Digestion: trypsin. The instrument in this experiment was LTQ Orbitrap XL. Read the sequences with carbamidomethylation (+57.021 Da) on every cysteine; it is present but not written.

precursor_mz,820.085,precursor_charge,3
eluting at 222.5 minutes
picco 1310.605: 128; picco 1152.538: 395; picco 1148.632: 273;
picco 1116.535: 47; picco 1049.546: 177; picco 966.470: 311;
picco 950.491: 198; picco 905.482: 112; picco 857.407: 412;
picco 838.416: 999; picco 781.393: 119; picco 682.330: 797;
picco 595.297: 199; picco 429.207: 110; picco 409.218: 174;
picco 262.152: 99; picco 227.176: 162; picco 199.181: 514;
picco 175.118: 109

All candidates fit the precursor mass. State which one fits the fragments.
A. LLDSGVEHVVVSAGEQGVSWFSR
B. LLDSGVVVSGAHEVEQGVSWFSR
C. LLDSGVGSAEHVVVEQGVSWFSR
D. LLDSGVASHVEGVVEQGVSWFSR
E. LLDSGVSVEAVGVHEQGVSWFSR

Answer: A
Ion matches (b and y): 14 for A, 10 for B, 10 for C, 10 for D and 10 for E.

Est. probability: 99%
Assigned peaks:
- 175.118: y1
- 199.181: a2
- 227.176: b2
- 262.152: y2
- 409.218: y3
- 595.297: y4
- 682.330: y5
- 781.393: y6
- 838.416: y7
- 950.491: b9
- 966.470: y8
- 1116.535: y21 2+
- 1148.632: b11
- 1152.538: y10
- 1310.605: y12